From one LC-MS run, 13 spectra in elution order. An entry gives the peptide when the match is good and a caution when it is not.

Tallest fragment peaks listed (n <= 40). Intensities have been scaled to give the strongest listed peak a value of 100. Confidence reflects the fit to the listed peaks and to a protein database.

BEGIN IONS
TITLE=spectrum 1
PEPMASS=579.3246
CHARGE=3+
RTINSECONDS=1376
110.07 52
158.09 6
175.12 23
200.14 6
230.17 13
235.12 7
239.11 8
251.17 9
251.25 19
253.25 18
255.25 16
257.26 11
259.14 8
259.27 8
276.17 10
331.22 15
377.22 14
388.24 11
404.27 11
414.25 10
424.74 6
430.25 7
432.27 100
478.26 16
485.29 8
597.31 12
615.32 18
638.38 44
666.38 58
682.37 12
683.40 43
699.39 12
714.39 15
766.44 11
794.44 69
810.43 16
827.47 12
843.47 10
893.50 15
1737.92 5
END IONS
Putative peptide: [+229.1629]-TTPH[+15.9949]QVLVHTTTR
Confidence: 20%
Alternatives: [+229.1629]-TTP[+15.9949]HQVLVHTTTR (15%)
These differ only in where the modification sits.
Peak identities under the best match: 110.07 [imm H], 158.09 [y1-NH3], 175.12 [y1], 230.17 [whole tag], 239.11 [HT internal], 259.14 [y2-NH3], 276.17 [y2], 331.22 [b1], 377.22 [y3], 404.27 [a2], 414.25 [b2-H2O], 432.27 [b2], 478.26 [y4], 597.31 [y5-H2O], 615.32 [y5], 682.37 [b4], 714.39 [y6], 810.43 [b5], 827.47 [y7]

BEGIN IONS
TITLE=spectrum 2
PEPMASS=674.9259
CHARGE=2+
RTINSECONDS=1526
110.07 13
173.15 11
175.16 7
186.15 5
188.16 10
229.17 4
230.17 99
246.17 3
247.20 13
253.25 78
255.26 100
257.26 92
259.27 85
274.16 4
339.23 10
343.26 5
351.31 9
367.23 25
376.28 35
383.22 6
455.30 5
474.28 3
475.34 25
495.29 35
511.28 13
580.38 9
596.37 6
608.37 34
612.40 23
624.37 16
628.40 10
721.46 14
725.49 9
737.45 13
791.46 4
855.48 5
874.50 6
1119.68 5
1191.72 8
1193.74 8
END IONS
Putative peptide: [+229.1629]-H[+15.9949]QIIHVK[+229.1629]
Confidence: 70%
Peak identities: 110.07 [imm H], 230.17 [whole tag], 376.28 [y1], 383.22 [b1], 475.34 [y2], 511.28 [b2], 596.37 [a3], 612.40 [y3], 624.37 [b3], 725.49 [y4], 737.45 [b4], 874.50 [b5]

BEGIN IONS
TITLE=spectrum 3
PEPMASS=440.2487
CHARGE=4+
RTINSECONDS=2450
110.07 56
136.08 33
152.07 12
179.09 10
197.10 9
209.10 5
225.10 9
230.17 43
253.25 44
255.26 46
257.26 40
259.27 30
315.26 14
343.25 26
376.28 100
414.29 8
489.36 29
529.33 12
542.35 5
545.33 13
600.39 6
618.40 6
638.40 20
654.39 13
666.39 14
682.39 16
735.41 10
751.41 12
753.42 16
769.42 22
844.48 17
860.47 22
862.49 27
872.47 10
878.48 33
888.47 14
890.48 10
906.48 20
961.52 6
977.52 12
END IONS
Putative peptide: [+229.1629]-LW[+15.9949]HSHAYEIK[+229.1629]
Confidence: 30%
Alternatives: [+229.1629]-LWH[+15.9949]SHAYEIK[+229.1629] (20%); [+229.1629]-LWHSH[+15.9949]AYEIK[+229.1629] (20%)
These differ only in where the modification sits.
Peak identities under the best match: 110.07 [imm H], 136.08 [imm Y], 197.10 [HS-CO internal], 209.10 [HA internal], 225.10 [HS internal], 230.17 [whole tag], 315.26 [a1], 343.25 [b1], 376.28 [y1], 489.36 [y2], 545.33 [b2], 600.39 [y3-H2O], 618.40 [y3], 654.39 [a3], 682.39 [b3], 751.41 [b4-H2O], 769.42 [b4], 878.48 [a5], 888.47 [b5-H2O], 906.48 [b5], 977.52 [b6]

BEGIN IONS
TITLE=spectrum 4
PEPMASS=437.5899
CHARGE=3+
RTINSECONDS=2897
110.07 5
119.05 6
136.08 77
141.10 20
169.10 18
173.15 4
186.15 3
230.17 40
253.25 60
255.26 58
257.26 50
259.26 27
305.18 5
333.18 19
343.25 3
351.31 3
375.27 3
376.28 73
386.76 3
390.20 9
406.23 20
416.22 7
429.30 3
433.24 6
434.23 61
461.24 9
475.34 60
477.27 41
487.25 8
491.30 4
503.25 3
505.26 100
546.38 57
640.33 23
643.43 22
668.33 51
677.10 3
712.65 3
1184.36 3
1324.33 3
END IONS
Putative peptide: [+229.1629]-CTAYPAVK[+229.1629]
Confidence: 90%
From protein: Protein DJ-1 D (KIW84_054138, A0A9D4WV12); Protein positions: 329-336
Peak identities: 136.08 [imm Y], 141.10 [PA-CO internal], 169.10 [PA internal], 230.17 [whole tag], 305.18 [a1], 333.18 [b1], 376.28 [y1], 406.23 [a2], 416.22 [b2-H2O], 434.23 [b2], 475.34 [y2], 477.27 [a3], 487.25 [b3-H2O], 505.26 [b3], 546.38 [y3], 640.33 [a4], 643.43 [y4], 668.33 [b4]

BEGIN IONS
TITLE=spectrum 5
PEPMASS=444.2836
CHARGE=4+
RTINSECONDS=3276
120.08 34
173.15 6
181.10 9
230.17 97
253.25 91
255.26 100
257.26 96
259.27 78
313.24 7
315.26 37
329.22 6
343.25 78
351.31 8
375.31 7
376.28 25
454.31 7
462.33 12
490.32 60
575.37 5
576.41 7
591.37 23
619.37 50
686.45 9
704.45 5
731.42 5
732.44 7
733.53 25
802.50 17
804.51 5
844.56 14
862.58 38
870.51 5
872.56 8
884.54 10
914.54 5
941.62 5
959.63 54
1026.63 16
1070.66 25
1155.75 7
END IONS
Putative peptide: [+229.1629]-LFEIT[-18.0106]PEK[+229.1629]K[+229.1629]
Confidence: 90%
Precursor mass error: +2.5 ppm; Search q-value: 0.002; Residues the ladder does not order: none
Peak identities: 120.08 [imm F], 181.10 [T[-18.0106]P internal], 230.17 [whole tag], 315.26 [a1], 343.25 [b1], 376.28 [y1], 462.33 [a2], 490.32 [b2], 591.37 [a3], 619.37 [b3], 732.44 [b4], 733.53 [y2], 844.56 [y3-H2O], 862.58 [y3], 941.62 [y4-H2O], 959.63 [y4], 1155.75 [y6]

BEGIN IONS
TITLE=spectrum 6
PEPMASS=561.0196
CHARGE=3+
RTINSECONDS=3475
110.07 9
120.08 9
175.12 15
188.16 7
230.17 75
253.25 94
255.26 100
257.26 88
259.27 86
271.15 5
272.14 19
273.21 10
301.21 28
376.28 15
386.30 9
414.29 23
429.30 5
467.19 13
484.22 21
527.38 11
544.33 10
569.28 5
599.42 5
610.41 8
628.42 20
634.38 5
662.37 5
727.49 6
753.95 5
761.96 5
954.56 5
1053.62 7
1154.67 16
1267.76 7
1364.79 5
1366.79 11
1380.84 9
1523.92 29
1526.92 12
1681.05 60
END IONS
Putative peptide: [+229.1629]-AILTVLK[+229.1629]PDD[-18.0106]R
Confidence: 85%
Precursor mass error: +1.8 ppm; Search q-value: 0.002; Residues the ladder does not order: L6-K7, P8-D9
Peak identities: 175.12 [y1], 230.17 [whole tag], 272.14 [y2], 273.21 [a1], 301.21 [b1], 386.30 [a2], 414.29 [b2], 467.19 [y4-NH3], 484.22 [y4], 527.38 [b3], 599.42 [b7²⁺], 610.41 [b4-H2O], 628.42 [b4], 634.38 [y9²⁺], 727.49 [b5], 954.56 [y6], 1053.62 [y7], 1154.67 [y8], 1267.76 [y9], 1380.84 [y10], 1681.05 [parent]

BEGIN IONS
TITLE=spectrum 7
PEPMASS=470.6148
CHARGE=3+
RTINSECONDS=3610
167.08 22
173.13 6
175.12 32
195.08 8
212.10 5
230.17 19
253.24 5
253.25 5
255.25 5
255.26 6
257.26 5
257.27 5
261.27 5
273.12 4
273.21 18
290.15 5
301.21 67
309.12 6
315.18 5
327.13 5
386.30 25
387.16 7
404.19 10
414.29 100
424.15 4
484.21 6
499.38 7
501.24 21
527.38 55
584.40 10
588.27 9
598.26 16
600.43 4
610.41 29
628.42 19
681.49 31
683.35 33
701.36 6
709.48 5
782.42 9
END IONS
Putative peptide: [+229.1629]-AILTVLS[-18.0106]PNDR
Confidence: 25%
Alternatives: [+229.1629]-AILT[-18.0106]VLSPNDR (10%)
These differ only in where the modification sits.
Peak identities under the best match: 167.08 [S[-18.0106]P internal], 175.12 [y1], 212.10 [PN internal], 230.17 [whole tag], 273.12 [y2-NH3], 273.21 [a1], 290.15 [y2], 301.21 [b1], 327.13 [PND internal], 386.30 [a2], 387.16 [y3-NH3], 404.19 [y3], 414.29 [b2], 484.21 [y4-NH3], 499.38 [a3], 501.24 [y4], 527.38 [b3], 600.43 [a4], 610.41 [b4-H2O], 628.42 [b4], 683.35 [y6], 709.48 [b5-H2O], 782.42 [y7]

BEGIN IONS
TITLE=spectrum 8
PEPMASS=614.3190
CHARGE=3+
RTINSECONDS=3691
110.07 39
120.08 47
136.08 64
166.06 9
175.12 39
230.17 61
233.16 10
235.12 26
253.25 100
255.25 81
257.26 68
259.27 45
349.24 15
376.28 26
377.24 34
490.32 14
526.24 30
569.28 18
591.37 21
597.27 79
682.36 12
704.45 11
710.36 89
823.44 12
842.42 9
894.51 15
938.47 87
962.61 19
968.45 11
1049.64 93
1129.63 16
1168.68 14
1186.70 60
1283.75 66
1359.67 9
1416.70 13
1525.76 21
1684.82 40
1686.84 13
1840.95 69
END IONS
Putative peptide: [+229.1629]-FLTLFENENGHIR + a sodium ion in place of a proton (+21.982 Da) (site open)
Confidence: 65%
Peak identities: 110.07 [imm H], 120.08 [imm F], 175.12 [y1], 230.17 [whole tag], 349.24 [a1], 377.24 [b1], 490.32 [b2], 591.37 [b3], 704.45 [b4], 1359.67 [b9], 1416.70 [b10], 1840.95 [parent]

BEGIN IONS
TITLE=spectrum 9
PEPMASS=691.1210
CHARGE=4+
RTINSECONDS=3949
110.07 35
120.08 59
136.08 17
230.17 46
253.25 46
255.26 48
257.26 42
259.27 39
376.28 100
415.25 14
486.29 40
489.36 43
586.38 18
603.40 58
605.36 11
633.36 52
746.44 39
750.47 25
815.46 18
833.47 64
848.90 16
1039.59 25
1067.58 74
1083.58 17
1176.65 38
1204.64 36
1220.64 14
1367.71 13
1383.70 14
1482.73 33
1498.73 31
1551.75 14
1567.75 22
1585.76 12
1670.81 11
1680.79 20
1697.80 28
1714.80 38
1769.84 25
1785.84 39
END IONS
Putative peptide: [+229.1629]-ANAFLSPH[+15.9949]HYDSEAILFNIK[+229.1629]
Confidence: 30%
Alternatives: [+229.1629]-ANAFLSP[+15.9949]HHYDSEAILFNIK[+229.1629] (20%); [+229.1629]-ANAFLSPHH[+15.9949]YDSEAILFNIK[+229.1629] (20%)
These differ only in where the modification sits.
Peak identities under the best match: 110.07 [imm H], 120.08 [imm F], 136.08 [imm Y], 230.17 [whole tag], 376.28 [y1], 415.25 [b2], 486.29 [b3], 489.36 [y2], 586.38 [y3-NH3], 603.40 [y3], 605.36 [a4], 633.36 [b4], 746.44 [b5], 750.47 [y4], 815.46 [b6-H2O], 833.47 [b6], 848.90 [b13-H2O²⁺], 1083.58 [b8], 1220.64 [b9], 1383.70 [b10], 1498.73 [b11], 1567.75 [b12-H2O], 1585.76 [b12], 1714.80 [b13], 1785.84 [b14]

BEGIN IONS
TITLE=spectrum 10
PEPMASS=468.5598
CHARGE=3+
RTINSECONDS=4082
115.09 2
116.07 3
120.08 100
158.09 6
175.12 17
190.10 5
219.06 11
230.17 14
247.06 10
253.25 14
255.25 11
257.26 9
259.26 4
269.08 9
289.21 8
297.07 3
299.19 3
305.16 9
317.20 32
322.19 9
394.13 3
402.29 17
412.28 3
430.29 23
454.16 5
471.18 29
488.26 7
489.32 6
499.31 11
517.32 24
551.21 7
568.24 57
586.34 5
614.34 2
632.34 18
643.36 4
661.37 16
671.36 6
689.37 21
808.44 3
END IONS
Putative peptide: [+229.1629]-SISN[+0.9840]GFPC[+45.9877]FR
Confidence: 90%
From protein: Albumin-2 (KIW84_012700, A0A9D5BII4); Protein positions: 158-167
Peak identities: 120.08 [imm F], 158.09 [y1-NH3], 175.12 [y1], 219.06 [PC[+45.9877]-CO internal], 230.17 [whole tag], 247.06 [PC[+45.9877] internal], 269.08 [C[+45.9877]F-CO internal], 289.21 [a1], 297.07 [C[+45.9877]F internal], 305.16 [y2-NH3], 317.20 [b1], 322.19 [y2], 394.13 [FPC[+45.9877] internal], 402.29 [a2], 412.28 [b2-H2O], 430.29 [b2], 454.16 [y3-NH3], 471.18 [y3], 489.32 [a3], 499.31 [b3-H2O], 517.32 [b3], 551.21 [y4-NH3], 568.24 [y4], 614.34 [b4-H2O], 632.34 [b4], 661.37 [a5], 671.36 [b5-H2O], 689.37 [b5]

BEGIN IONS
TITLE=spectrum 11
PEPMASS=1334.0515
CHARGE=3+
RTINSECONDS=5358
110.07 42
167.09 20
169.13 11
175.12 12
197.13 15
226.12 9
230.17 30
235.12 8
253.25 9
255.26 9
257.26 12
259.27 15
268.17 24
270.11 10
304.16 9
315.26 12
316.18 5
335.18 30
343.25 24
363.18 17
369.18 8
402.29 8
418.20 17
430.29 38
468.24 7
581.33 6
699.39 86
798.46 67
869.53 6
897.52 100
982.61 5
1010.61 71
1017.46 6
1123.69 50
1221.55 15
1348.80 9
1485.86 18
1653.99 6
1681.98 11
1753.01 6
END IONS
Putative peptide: [+229.1629]-LSPGDVVIIPAGHPVAITASSNLNLLGFGINAEN[+0.9840]NER
Confidence: 75%
Alternatives: [+229.1629]-LSPGDVVIIPAGHPVAITASSNLNLLGFGIN[+0.9840]AENNER (10%)
These differ only in where the modification sits.
From protein: Convicilin (cvc, Q9M3X6); Protein positions: 508-544
Peak identities under the best match: 110.07 [imm H], 169.13 [PV-CO internal], 175.12 [y1], 197.13 [PV internal], 226.12 [PAG internal], 230.17 [whole tag], 235.12 [HP internal], 268.17 [PVA internal], 270.11 [PGD internal], 304.16 [y2], 315.26 [a1], 343.25 [b1], 363.18 [PAGH internal], 369.18 [PGDV internal], 402.29 [a2], 418.20 [y3], 430.29 [b2], 468.24 [PGDVV internal], 581.33 [PGDVVI internal], 699.39 [b5], 798.46 [b6], 869.53 [a7], 897.52 [b7], 982.61 [a8], 1010.61 [b8], 1017.46 [y9], 1123.69 [b9], 1221.55 [y11], 1348.80 [b12], 1485.86 [b13], 1653.99 [a15], 1681.98 [b15], 1753.01 [b16]

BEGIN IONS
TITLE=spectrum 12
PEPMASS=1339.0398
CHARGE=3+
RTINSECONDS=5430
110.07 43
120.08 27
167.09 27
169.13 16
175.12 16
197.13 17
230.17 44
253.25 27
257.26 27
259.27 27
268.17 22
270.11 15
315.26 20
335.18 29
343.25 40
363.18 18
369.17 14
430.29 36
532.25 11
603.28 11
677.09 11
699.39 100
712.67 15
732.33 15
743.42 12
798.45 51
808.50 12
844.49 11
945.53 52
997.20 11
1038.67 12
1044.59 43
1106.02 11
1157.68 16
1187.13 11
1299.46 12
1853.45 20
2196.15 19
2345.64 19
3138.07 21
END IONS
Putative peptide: [+229.1629]-LSPGDVFVIPAGHPVAINASSDLNLIGLGIN[+0.9840]AENNER at M+1
Confidence: 55%
Alternatives: [+229.1629]-LSPGDVFVIPAGHPVAIN[+0.9840]ASSDLNLIGLGINAENNER at M+1 (15%); [+229.1629]-LSPGDVFVIPAGHPVAINASSDLN[+0.9840]LIGLGINAENNER at M+1 (10%); [+229.1629]-LSPGDVFVIPAGHPVAINASSDLNLIGLGINAENNER at M+2 (5%)
A deamidated peptide is hard to tell from a heavier isotope of the unmodified one.
From protein: Provicilin (P02854); Protein positions: 342-378
Peak identities under the best match: 110.07 [imm H], 120.08 [imm F], 169.13 [PV-CO internal], 175.12 [y1], 197.13 [PV internal], 230.17 [whole tag], 268.17 [PVA internal], 270.11 [PGD internal], 315.26 [a1], 343.25 [b1], 363.18 [PAGH internal], 369.17 [PGDV internal], 430.29 [b2], 532.25 [y4], 699.39 [b5], 732.33 [y6], 798.45 [b6], 945.53 [b7], 1044.59 [b8], 1157.68 [b9]

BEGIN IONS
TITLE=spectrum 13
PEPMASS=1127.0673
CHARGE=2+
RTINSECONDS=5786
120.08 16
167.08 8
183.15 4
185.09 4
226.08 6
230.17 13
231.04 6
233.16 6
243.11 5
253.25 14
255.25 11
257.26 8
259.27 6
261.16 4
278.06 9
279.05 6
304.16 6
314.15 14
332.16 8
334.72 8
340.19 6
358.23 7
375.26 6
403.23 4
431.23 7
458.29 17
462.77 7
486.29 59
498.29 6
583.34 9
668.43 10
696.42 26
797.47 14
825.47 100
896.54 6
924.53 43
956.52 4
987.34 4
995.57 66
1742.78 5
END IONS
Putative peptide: [+229.1629]-AGQPIEVAPSFVFLASNQC[+45.9877]
Confidence: 90%
From protein: NADPH-dependent aldehyde reductase 1 (KIW84_030484, A0A9D4XPH4); Protein positions: 256-274
Peak identities: 120.08 [imm F], 167.08 [PS-H2O internal], 185.09 [PS internal], 230.17 [whole tag], 233.16 [FL-CO internal], 243.11 [NQ internal], 261.16 [FL internal], 278.06 [y2-H2O], 279.05 [y2-NH3], 314.15 [PSF-H2O internal], 332.16 [PSF internal], 340.19 [PIE internal], 358.23 [b2], 431.23 [PSFV internal], 458.29 [a3], 486.29 [b3], 583.34 [b4], 668.43 [a5], 696.42 [b5], 797.47 [a6], 825.47 [b6], 896.54 [a7], 924.53 [b7], 995.57 [b8]

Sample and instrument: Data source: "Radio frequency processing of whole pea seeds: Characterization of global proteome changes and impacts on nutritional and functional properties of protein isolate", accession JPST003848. Source species: Lathyrus oleraceus subsp. oleraceus. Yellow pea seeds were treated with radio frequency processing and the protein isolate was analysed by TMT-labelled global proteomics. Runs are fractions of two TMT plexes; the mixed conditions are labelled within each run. Experimental condition: material: seed protein isolate. Cleaved with trypsin. Instrument used: Q Exactive.